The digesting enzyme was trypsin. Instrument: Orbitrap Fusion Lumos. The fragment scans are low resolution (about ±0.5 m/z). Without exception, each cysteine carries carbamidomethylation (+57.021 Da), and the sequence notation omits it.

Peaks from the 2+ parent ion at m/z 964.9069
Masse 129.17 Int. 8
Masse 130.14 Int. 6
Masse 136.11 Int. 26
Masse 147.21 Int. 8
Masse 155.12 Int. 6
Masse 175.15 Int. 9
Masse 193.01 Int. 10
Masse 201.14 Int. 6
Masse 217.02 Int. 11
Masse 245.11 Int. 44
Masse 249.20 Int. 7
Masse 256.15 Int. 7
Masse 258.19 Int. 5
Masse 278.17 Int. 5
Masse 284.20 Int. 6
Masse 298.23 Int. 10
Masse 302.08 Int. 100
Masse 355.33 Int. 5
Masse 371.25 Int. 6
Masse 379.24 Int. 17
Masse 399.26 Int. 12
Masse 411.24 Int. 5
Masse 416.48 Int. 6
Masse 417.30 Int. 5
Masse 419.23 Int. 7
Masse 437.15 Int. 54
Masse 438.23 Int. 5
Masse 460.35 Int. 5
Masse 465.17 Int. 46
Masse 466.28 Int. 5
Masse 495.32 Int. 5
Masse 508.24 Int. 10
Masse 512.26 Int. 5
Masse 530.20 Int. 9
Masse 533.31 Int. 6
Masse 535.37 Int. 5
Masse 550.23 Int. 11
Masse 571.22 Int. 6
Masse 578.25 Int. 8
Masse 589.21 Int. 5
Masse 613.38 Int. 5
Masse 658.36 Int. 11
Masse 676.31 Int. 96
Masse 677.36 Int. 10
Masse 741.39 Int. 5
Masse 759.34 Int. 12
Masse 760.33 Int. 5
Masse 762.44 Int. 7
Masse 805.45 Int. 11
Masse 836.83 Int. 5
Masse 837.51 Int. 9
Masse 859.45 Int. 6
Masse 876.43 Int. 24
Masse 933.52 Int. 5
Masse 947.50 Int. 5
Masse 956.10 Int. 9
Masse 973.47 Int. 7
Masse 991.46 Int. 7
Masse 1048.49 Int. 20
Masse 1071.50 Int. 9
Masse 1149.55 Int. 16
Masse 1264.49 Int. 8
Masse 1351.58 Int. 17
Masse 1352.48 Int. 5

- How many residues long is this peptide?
  The peptide is 18 residues long.

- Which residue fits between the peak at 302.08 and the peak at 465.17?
  The difference is 163.09, which corresponds to tyrosine (Y), residue mass 163.06.

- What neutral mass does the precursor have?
  1927.799 Da, from (m/z − 1.00728) × 2.

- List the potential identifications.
  DEGYISDTGDAEPAETMK
Conf.: high, 99%
Other candidates: none close

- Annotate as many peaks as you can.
  147.21	y1
278.17	y2
379.24	y3
508.24	y4
676.31	y6
805.45	y7
876.43	y8
991.46	y9
1048.49	y10
1149.55	y11
1264.49	y12
1351.58	y13
245.11	b2
302.08	b3
465.17	b4
578.25	b5
129.17	y1-H2O
658.36	y6-H2O
859.45	y8-NH3
973.47	y9-H2O
284.20	b3-H2O
762.44	b7-H2O
217.02	a2
437.15	a4
550.23	a5
956.10	precursor-H2O++
136.11	Y immonium
466.28	b4 iso1
677.36	y6 iso1
1352.48	y13 iso1

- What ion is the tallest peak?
  For m/z 302.08, the assignment is b3: the first 3 residues (DEG), charge 1+.